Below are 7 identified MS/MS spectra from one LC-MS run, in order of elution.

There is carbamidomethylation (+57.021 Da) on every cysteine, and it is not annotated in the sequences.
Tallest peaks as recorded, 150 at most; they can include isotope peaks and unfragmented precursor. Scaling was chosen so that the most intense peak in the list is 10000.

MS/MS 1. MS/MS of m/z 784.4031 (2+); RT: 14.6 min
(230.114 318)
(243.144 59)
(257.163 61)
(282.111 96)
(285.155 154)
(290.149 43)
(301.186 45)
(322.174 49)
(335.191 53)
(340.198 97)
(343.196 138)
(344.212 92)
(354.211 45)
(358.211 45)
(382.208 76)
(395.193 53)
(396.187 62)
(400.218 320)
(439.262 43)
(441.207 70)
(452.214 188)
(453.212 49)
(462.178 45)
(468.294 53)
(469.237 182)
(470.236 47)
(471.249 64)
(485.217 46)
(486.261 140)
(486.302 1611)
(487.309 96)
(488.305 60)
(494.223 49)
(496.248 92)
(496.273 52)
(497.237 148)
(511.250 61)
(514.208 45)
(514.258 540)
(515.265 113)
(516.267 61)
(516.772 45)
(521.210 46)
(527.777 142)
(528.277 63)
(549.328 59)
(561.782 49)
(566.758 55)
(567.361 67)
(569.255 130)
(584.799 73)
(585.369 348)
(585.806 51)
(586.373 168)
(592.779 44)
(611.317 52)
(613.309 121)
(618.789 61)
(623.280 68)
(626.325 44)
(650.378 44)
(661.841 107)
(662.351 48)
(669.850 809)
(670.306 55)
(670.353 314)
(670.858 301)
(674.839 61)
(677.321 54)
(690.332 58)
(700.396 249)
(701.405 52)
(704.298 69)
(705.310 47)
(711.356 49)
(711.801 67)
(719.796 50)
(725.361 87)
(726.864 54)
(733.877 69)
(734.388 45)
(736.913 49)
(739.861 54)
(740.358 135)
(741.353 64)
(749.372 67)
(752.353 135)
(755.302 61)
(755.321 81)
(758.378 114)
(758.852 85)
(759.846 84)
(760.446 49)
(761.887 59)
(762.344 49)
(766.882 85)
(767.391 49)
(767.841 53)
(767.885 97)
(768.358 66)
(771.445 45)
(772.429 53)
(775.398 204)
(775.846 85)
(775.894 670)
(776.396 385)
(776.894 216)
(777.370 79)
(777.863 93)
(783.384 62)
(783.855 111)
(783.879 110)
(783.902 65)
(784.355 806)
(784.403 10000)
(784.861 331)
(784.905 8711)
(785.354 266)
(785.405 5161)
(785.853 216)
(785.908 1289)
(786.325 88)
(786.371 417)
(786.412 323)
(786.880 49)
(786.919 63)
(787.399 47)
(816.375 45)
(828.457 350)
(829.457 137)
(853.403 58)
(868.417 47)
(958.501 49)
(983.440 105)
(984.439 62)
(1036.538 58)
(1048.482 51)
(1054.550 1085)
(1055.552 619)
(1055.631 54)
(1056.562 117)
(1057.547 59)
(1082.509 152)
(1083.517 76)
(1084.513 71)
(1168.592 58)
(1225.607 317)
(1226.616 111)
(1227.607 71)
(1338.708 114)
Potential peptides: {"TQIGNPEGPDAPNKK isolated at M+2": "98%"}
Share of listed intensity explained: 9%; Observed mass: 1566.792 Da (M+2 peak)
Ions assigned: 230.114 [b2] | 285.155 [internal IGN] | 340.198 [internal PNK] | 343.196 [b3] | 382.208 [b4-H2O] | 400.218 [b4] | 468.294 [y4-H2O] | 469.237 [y9-H2O 2+] | 486.302 [y4] | 487.309 [y4 M+1] | 496.248 [b5-H2O] | 497.237 [b5-NH3] | 514.258 [b5] | 515.265 [b5 M+1] | 516.267 [b5 M+2] | 611.317 [b6] | 740.358 [b7]

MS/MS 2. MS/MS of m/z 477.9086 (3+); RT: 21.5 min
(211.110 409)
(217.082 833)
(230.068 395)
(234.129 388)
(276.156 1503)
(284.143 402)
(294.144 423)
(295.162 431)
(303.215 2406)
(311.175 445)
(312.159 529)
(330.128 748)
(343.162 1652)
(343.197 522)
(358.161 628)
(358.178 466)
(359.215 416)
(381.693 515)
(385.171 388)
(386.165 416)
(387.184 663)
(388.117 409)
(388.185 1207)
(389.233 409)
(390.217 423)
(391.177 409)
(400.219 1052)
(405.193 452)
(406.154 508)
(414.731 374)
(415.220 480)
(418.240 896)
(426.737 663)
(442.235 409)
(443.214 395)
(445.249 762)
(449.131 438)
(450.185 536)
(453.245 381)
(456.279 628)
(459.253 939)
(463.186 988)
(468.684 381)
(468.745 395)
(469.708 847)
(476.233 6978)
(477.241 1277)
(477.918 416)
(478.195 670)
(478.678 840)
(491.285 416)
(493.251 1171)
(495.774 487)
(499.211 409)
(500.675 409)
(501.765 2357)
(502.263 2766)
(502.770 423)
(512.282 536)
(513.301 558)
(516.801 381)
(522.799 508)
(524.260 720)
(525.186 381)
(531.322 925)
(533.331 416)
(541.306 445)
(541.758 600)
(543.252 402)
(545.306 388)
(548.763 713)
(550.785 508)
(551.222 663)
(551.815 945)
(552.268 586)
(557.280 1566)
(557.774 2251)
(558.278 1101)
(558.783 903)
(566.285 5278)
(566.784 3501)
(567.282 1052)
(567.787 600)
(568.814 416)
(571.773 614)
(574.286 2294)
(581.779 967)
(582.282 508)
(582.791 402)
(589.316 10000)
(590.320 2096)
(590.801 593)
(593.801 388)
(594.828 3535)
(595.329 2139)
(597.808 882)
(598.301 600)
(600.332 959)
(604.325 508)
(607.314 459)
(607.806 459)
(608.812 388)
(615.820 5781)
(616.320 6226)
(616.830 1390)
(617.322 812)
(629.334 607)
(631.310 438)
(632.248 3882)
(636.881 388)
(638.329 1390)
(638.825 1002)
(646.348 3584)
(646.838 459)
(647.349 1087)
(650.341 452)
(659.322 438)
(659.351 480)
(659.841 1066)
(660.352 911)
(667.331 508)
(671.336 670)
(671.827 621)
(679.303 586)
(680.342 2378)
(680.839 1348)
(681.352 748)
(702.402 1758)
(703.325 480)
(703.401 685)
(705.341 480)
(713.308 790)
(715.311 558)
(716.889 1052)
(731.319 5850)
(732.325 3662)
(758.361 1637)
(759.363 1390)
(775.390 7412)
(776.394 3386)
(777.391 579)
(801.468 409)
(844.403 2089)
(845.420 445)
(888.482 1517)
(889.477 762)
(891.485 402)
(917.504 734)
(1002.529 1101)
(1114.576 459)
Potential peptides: {"AEVENIEDIDKR isolated at M+1": "99%"}
Share of listed intensity explained: 39%; Observed mass: 1430.704 Da (M+1 peak)
Ions assigned: 303.215 [y2] | 343.162 [internal VEN] | 358.161 [internal EVE] | 418.240 [y3] | 493.251 [y8-NH3 2+] | 501.765 [y8 2+] | 502.263 [y8 2+ M+1] | 502.770 [y8 2+ M+2] | 531.322 [y4] | 557.280 [y9-H2O 2+] | 557.774 [y9-NH3 2+] | 558.278 [y9-NH3 2+ M+1] | 558.783 [y9-NH3 2+ M+2] | 566.285 [y9 2+] | 566.784 [y9 2+ M+1] | 567.282 [y9 2+ M+2] | 567.787 [y9 2+ M+3] | 607.314 [y10-NH3 2+] | 615.820 [y10 2+] | 616.320 [y10 2+ M+1] | 629.334 [y5-NH3] | 646.348 [y5] | 647.349 [y5 M+1] | 671.336 [y11-H2O 2+] | 671.827 [y11-NH3 2+] | 680.342 [y11 2+] | 680.839 [y11 2+ M+1] | 758.361 [y6-NH3] | 759.363 [y6-NH3 M+1] | 775.390 [y6] | 776.394 [y6 M+1] | 777.391 [y6 M+2] | 888.482 [y7] | 1002.529 [y8]

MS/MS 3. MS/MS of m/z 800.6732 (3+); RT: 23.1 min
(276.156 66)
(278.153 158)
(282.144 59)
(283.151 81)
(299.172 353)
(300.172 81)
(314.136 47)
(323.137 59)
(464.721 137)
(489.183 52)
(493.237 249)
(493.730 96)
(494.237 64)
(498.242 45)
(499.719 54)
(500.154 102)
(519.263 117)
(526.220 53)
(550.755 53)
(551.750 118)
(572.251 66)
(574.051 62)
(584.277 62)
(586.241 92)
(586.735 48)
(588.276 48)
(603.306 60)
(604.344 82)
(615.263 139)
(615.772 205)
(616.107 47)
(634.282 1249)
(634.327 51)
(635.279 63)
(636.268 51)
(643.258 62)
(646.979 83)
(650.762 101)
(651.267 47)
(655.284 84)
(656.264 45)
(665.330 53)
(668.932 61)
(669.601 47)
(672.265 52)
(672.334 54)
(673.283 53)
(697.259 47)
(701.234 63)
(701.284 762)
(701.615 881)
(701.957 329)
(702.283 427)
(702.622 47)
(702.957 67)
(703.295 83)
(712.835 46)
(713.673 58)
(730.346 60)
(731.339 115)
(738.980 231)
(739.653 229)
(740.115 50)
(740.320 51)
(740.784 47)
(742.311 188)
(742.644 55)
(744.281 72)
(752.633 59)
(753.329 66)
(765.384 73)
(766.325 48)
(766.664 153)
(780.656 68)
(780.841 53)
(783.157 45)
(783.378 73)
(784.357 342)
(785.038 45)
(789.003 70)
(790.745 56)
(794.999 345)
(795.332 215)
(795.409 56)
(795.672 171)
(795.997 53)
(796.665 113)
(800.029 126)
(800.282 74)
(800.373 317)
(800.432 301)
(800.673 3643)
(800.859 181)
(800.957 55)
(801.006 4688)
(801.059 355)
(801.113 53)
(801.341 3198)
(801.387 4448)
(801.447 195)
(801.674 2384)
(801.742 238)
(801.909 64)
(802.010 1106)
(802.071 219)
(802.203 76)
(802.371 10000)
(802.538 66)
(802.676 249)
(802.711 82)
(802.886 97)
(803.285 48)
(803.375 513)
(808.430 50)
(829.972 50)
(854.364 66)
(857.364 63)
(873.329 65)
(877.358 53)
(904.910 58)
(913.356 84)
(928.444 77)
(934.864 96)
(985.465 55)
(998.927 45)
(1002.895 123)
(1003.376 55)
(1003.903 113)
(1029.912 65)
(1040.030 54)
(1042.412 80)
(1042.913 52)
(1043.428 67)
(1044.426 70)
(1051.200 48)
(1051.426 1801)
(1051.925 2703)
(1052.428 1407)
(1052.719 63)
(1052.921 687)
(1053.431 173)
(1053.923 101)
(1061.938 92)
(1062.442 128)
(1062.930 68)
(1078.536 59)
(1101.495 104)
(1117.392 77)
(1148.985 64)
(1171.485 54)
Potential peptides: {"NAIPHCDSFEEN[Deamidated]GYTKEEMK": "85%"}
Error: -2.8 ppm; Share of listed intensity explained: 48%; Observed mass: 2398.998 Da
Ions assigned: 278.153 [y2] | 282.144 [b3-NH3] | 299.172 [b3] | 464.721 [y7 2+] | 493.237 [y8 2+] | 550.755 [y9 2+] | 586.241 [b10 2+] | 615.263 [y10 2+] | 650.762 [b11 2+] | 651.267 [b11 2+ M+1] | 701.284 [y17 3+] | 701.615 [y17 3+ M+1] | 738.980 [y18 3+] | 753.329 [y12 2+] | 765.384 [y6] | 794.999 [precursor-NH3 3+] | 795.332 [precursor-NH3 3+ M+1] | 795.672 [precursor-NH3 3+ M+2] | 800.673 [precursor 3+] | 801.006 [precursor 3+ M+1] | 801.341 [precursor 3+ M+2] | 801.674 [precursor 3+ M+3] | 854.364 [y14 2+] | 877.358 [b8-H2O] | 928.444 [y7] | 985.465 [y8] | 1002.895 [y16 2+] | 1042.412 [y17-H2O 2+] | 1042.913 [y17-H2O 2+ M+1] | 1051.426 [y17 2+] | 1051.925 [y17 2+ M+1] | 1052.428 [y17 2+ M+2] | 1052.921 [y17 2+ M+3] | 1061.938 [b18 2+] | 1062.442 [b18 2+ M+1] | 1171.485 [b10]

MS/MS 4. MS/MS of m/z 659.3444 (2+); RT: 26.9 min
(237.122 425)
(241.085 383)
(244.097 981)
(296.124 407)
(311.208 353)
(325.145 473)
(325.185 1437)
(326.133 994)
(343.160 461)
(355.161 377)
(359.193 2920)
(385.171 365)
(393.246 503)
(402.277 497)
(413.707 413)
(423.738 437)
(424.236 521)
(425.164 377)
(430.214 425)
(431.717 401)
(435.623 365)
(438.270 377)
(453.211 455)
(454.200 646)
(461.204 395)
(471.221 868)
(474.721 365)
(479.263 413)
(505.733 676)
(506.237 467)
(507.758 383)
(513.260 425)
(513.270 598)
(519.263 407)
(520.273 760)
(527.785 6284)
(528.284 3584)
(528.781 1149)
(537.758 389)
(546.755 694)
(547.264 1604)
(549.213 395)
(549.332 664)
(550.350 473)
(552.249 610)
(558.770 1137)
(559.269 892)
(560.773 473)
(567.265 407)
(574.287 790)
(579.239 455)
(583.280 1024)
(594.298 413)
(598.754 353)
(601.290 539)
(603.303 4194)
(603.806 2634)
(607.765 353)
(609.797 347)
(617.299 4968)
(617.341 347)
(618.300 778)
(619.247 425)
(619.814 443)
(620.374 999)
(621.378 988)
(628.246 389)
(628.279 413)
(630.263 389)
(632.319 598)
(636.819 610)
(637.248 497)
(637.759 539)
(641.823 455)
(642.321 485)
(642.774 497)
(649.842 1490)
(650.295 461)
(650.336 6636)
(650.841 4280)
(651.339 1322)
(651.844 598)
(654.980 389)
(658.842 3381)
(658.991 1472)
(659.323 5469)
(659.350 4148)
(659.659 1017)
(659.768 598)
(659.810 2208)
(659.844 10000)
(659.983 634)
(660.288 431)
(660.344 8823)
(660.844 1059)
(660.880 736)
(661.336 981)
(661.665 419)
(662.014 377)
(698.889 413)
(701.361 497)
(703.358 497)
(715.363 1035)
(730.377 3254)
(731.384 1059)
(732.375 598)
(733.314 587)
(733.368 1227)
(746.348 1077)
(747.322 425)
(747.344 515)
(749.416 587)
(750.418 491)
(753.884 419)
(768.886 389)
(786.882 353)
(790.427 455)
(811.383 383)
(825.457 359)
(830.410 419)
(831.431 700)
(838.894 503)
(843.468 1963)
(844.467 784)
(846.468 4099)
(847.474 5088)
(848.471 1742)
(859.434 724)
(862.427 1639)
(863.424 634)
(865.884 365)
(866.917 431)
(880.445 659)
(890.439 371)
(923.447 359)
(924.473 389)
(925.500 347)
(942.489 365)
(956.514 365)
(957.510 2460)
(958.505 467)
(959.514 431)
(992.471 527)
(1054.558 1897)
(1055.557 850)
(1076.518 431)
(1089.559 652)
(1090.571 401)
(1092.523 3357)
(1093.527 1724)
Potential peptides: {"QVDQPEAFGVVK isolated at M+1": "99%"}
Share of listed intensity explained: 24%; Observed mass: 1316.674 Da (M+1 peak)
Ions assigned: 325.145 [b3-H2O] | 326.133 [b3-NH3] | 343.160 [b3] | 355.161 [internal QPE] | 423.738 [y8 2+] | 424.236 [y8 2+ M+1] | 453.211 [b4-H2O] | 471.221 [b4] | 549.332 [y5] | 620.374 [y6] | 621.378 [y6 M+1] | 649.842 [precursor-H2O 2+] | 650.336 [precursor-NH3 2+] | 650.841 [precursor-NH3 2+ M+1] | 651.339 [precursor-NH3 2+ M+2] | 651.844 [precursor-NH3 2+ M+3] | 658.842 [precursor 2+] | 749.416 [y7] | 750.418 [y7 M+1] | 846.468 [y8] | 847.474 [y8 M+1] | 848.471 [y8 M+2] | 956.514 [y9-H2O] | 957.510 [y9-NH3] | 958.505 [y9-NH3 M+1] | 959.514 [y9-NH3 M+2] | 1089.559 [y10] | 1090.571 [y10 M+1]

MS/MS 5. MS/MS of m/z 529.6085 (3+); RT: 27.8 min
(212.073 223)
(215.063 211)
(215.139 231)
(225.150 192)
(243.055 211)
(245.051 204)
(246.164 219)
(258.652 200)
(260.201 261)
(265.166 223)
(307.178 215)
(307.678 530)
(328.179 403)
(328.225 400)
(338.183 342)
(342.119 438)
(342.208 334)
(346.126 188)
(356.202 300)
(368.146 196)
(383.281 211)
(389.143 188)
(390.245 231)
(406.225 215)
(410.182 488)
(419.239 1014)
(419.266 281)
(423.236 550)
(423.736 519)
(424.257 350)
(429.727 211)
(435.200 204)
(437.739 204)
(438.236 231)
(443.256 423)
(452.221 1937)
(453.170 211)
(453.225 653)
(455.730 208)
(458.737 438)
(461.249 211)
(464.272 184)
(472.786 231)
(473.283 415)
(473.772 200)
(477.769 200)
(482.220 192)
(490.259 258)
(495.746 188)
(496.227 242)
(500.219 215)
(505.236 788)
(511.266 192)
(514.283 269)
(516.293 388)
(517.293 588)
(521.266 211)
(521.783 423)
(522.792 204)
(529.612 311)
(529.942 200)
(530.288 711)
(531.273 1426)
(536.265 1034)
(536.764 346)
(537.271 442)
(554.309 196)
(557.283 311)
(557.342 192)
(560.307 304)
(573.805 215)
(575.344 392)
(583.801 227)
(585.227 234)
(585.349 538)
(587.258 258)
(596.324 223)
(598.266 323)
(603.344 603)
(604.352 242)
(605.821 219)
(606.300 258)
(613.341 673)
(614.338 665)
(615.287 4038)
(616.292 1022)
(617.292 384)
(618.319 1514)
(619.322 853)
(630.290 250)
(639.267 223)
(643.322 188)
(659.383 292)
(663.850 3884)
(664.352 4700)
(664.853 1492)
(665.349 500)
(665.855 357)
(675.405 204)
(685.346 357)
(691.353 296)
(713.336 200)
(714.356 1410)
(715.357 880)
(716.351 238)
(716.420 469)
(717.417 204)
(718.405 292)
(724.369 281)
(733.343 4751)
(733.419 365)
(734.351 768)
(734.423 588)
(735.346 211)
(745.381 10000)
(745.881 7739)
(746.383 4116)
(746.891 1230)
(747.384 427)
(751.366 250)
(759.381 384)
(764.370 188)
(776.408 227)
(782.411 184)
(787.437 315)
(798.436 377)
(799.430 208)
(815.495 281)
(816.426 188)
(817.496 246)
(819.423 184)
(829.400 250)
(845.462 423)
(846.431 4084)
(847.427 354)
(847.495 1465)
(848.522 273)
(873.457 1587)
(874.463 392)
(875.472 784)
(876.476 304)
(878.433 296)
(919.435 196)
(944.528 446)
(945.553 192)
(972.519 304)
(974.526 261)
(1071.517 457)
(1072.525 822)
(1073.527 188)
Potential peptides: {"PYVRPPYVYGGYR": "99%"}
Error: -0.3 ppm; Share of listed intensity explained: 51%; Observed mass: 1585.804 Da
Ions assigned: 258.652 [b4 2+] | 307.178 [b5 2+] | 338.183 [y2] | 419.239 [internal YVR] | 435.200 [y4-NH3] | 452.221 [y4] | 453.225 [y4 M+1] | 477.769 [b8-H2O 2+] | 516.293 [b4] | 536.265 [y9 2+] | 536.764 [y9 2+ M+1] | 585.349 [a5] | 596.324 [b5-NH3] | 598.266 [y5-NH3] | 613.341 [b5] | 615.287 [y5] | 616.292 [y5 M+1] | 617.292 [y5 M+2] | 663.850 [y11 2+] | 664.352 [y11 2+ M+1] | 664.853 [y11 2+ M+2] | 665.349 [y11 2+ M+3] | 714.356 [y6] | 715.357 [y6 M+1] | 745.381 [y12 2+] | 745.881 [y12 2+ M+1] | 746.383 [y12 2+ M+2] | 845.462 [a7] | 873.457 [b7] | 874.463 [b7 M+1] | 944.528 [a8] | 972.519 [b8] | 1071.517 [y9]

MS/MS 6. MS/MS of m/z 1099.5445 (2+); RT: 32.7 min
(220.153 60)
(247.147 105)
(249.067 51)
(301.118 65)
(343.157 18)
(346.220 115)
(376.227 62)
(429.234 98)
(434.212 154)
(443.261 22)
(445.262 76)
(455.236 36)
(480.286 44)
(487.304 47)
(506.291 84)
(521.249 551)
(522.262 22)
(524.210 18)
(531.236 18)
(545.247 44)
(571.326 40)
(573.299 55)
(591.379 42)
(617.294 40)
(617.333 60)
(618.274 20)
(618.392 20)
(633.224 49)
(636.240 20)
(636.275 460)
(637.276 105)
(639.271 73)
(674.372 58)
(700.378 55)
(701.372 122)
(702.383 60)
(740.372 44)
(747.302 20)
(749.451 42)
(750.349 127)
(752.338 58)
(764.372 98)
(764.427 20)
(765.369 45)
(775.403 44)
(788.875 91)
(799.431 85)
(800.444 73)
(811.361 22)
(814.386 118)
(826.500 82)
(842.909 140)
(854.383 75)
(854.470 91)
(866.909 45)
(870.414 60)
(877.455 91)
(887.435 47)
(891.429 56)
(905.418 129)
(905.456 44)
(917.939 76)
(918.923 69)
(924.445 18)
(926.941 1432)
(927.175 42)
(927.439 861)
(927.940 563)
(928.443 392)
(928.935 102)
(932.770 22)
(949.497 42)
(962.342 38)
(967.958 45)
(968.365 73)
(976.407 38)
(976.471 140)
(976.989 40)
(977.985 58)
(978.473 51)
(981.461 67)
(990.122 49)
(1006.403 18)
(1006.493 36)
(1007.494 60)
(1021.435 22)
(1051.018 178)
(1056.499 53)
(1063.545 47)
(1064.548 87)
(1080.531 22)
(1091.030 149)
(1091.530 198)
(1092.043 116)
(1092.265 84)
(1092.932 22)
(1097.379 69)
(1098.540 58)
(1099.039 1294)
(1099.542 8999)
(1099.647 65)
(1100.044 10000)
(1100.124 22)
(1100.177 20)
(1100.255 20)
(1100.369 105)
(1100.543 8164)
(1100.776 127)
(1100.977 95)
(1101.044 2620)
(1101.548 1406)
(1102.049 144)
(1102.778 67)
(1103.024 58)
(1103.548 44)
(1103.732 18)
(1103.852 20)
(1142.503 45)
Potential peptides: {"VFVPAGEVYTEEIKN[Deamidated]SQMR": "98%"}
Error: +0.9 ppm; Share of listed intensity explained: 58%; Observed mass: 2197.074 Da
Ions assigned: 247.147 [b2] | 434.212 [y3] | 443.261 [b4] | 521.249 [y4] | 571.326 [b6] | 617.294 [internal PAGEVY] | 618.274 [y5-H2O] | 636.275 [y5] | 637.276 [y5 M+1] | 700.378 [b7] | 764.372 [y6] | 765.369 [y6 M+1] | 799.431 [b8] | 814.386 [y13 2+] | 842.909 [y14 2+] | 877.455 [y7] | 917.939 [y16-H2O 2+] | 926.941 [y16 2+] | 927.439 [y16 2+ M+1] | 927.940 [y16 2+ M+2] | 928.443 [y16 2+ M+3] | 967.958 [y17-NH3 2+] | 976.471 [y17 2+] | 1006.493 [y8] | 1063.545 [b10] | 1091.030 [precursor-NH3 2+] | 1091.530 [precursor-NH3 2+ M+1] | 1099.542 [precursor 2+] | 1100.044 [precursor 2+ M+1]

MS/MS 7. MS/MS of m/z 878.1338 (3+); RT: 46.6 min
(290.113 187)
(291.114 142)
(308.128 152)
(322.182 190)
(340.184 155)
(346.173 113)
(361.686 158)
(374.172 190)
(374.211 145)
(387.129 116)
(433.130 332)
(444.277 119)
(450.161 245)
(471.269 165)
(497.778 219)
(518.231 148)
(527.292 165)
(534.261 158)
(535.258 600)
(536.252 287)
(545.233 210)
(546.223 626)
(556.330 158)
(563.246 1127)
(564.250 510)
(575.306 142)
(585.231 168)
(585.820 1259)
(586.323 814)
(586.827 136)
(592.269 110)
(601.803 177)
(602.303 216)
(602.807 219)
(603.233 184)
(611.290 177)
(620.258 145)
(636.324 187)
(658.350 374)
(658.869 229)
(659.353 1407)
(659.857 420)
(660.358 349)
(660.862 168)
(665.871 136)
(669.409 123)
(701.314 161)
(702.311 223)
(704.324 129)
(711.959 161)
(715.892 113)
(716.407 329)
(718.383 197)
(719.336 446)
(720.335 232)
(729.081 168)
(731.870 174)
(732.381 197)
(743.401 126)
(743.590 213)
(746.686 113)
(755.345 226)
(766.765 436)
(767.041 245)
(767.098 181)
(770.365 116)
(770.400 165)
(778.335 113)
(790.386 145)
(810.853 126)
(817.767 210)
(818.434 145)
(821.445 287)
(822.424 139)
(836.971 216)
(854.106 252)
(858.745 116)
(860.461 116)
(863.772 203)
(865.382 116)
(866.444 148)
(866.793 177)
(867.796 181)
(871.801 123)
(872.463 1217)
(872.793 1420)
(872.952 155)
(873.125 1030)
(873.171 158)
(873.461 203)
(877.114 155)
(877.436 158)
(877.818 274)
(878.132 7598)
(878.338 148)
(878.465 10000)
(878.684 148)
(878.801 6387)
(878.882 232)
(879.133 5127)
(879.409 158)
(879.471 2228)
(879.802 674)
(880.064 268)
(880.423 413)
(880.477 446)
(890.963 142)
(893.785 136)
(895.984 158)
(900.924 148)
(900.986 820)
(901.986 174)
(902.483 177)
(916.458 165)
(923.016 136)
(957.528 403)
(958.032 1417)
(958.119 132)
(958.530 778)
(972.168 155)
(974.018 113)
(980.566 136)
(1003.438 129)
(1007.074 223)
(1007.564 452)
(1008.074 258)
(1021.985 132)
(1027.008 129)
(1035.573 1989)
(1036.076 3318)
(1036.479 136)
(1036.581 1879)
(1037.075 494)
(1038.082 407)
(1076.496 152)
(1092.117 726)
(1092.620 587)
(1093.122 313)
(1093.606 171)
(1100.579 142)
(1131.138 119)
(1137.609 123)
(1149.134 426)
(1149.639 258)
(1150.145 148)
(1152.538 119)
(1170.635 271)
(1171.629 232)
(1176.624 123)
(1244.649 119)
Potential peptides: {"GN[Deamidated]YNLGVLEQIIFPEIDIDKVNK": "85%"}
Error: -0.0 ppm; Share of listed intensity explained: 70%; Observed mass: 2631.380 Da
Ions assigned: 308.128 [a3] | 340.184 [internal PEI] | 374.172 [internal FPE] | 433.130 [b4-NH3] | 450.161 [b4] | 545.233 [b5-H2O] | 546.223 [b5-NH3] | 563.246 [b5] | 564.250 [b5 M+1] | 585.820 [y10 2+] | 586.323 [y10 2+ M+1] | 586.827 [y10 2+ M+2] | 592.269 [a6] | 603.233 [b6-NH3] | 620.258 [b6] | 659.353 [y11 2+] | 659.857 [y11 2+ M+1] | 660.358 [y11 2+ M+2] | 660.862 [y11 2+ M+3] | 701.314 [b7-H2O] | 702.311 [b7-NH3] | 715.892 [y12 2+] | 719.336 [b7] | 720.335 [b7 M+1] | 872.463 [precursor-NH3 3+] | 872.793 [precursor-NH3 3+ M+1] | 873.125 [precursor-NH3 3+ M+2] | 873.461 [precursor-NH3 3+ M+3] | 878.132 [precursor 3+] | 878.465 [precursor 3+ M+1] | 878.801 [precursor 3+ M+2] | 879.133 [precursor 3+ M+3] | 900.986 [y15 2+] | 957.528 [y16 2+] | 1007.074 [y17 2+] | 1035.573 [y18 2+] | 1036.076 [y18 2+ M+1] | 1036.581 [y18 2+ M+2] | 1037.075 [y18 2+ M+3] | 1092.117 [y19 2+] | 1092.620 [y19 2+ M+1] | 1093.122 [y19 2+ M+2] | 1149.134 [y20 2+] | 1149.639 [y20 2+ M+1] | 1150.145 [y20 2+ M+2] | 1170.635 [y10] | 1171.629 [y10 M+1]

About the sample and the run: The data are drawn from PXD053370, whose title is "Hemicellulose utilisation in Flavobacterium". The sample derives from Flavobacterium sp. F52. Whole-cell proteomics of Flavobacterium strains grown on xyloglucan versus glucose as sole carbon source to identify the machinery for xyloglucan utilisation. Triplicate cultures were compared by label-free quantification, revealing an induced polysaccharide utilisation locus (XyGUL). Experimental condition: material: whole cells; medium: minimal A medium with glucose. Proteins were proteolysed with trypsin. The instrument was Orbitrap Fusion.